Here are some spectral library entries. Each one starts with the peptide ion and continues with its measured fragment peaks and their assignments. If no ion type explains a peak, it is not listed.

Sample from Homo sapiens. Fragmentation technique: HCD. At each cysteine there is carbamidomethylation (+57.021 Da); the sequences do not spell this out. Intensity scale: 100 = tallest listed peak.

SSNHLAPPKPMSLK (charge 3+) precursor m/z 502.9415
110.071	18	Imm-H
129.102	37	y1-H2O
130.086	19	y1-NH3
147.113	20	y1
201.105	12	PM-CO internal
226.154	37	PK internal
229.100	17	PM internal
251.149	9	HL internal
260.196	5	y2
288.164	14	y5++
298.121	10	PMS-H2O internal
316.132	26	PMS internal
323.207	42	PPK internal
347.228	20	y3
354.177	19	b7++
398.177	15	a4
426.172	20	b4
429.214	10	PMSL internal
449.267	18	y8++
478.270	5	y4
511.260	13	a5
539.255	27	b5
557.313	8	y5-H2O
575.322	100	y5
582.299	8	a6
592.286	8	b6-H2O
593.269	12	b6-NH3
610.292	90	b6
638.334	5	PPKPMS internal
703.415	9	y6
707.345	5	b7
800.466	25	y7
968.561	5	y9
Match confidence: 99%

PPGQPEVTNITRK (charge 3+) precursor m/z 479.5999
129.102	23	y1-H2O
147.113	8	y1
227.103	15	PE internal
283.140	22	PGQ internal
352.199	7	a4
363.167	7	b4-NH3
366.723	9	y6++
380.193	100	b4
404.262	41	y3
509.236	8	PGQPE internal
517.345	28	y4
529.305	8	y9++
578.295	15	a6
606.288	73	b6
614.362	14	y5-NH3
631.389	53	y5
677.362	21	a7
705.357	24	b7
715.408	18	y6-NH3
732.437	46	y6
831.505	15	y7
1057.598	18	y9
Match confidence: 99%